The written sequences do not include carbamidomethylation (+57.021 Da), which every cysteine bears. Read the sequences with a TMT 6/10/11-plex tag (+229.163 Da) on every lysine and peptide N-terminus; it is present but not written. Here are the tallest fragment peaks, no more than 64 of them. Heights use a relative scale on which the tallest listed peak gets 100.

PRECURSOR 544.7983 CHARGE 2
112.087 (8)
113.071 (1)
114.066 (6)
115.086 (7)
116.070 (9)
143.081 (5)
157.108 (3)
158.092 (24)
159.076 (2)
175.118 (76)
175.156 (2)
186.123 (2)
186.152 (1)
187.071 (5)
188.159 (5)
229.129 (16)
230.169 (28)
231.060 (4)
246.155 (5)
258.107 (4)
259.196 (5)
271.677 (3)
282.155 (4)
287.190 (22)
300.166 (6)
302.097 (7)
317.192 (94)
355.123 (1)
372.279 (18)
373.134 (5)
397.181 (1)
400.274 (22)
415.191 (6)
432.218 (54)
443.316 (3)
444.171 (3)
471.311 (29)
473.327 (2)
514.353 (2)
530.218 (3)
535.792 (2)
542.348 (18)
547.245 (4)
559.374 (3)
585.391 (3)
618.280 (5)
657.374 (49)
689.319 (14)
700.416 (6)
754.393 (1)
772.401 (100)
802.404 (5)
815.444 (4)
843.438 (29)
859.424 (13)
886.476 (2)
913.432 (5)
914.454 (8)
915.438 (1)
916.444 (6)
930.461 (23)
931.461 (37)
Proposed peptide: GIAADDAAR
Conf.: secure, 99%
PTMs: only the fixed ones
Elemental formula: C42[13C]4H78N13[15N]O16
Calculated monoisotopic mass: 1087.5825 Da
Precursor mass error: -0.4 ppm
Matched intensity: 82%
Bonds covered: 8 of 8
From protein: SAM domain-containing protein (CHLRE_16g687966v5, A0A2K3CW66)
Species: Chlamydomonas reinhardtii
Neutral mass: 1087.582 Da
Peak identities: 112.087 is imm(R-NH3); 115.086 is internal AA-CO; 143.081 is internal AA; 157.108 is y1-H2O; 158.092 is y1-NH3; 159.076 is internal AD-CO; 175.118 is y1; 187.071 is internal AD; 229.129 is y2-NH3; 230.169 is intact tag; 231.060 is internal DD; 246.155 is y2; 258.107 is internal AAD; 259.196 is a1; 287.190 is b1; 300.166 is y3-NH3; 302.097 is internal ADD; 317.192 is y3; 372.279 is a2; 373.134 is internal AADD; 400.274 is b2; 415.191 is y4-NH3; 432.218 is y4; 443.316 is a3; 471.311 is b3; 514.353 is a4; 530.218 is y5-NH3; 535.792 is precursor-H2O++; 542.348 is b4; 547.245 is y5; 618.280 is y6; 657.374 is b5; 689.319 is y7; 754.393 is b6-H2O; 772.401 is b6; 802.404 is y8; 815.444 is a7; 843.438 is b7

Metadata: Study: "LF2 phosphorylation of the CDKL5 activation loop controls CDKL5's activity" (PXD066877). The sample under study is from Chlamydomonas reinhardtii. Digestion of the proteins employed trypsin. The experiment used HCD for fragmentation.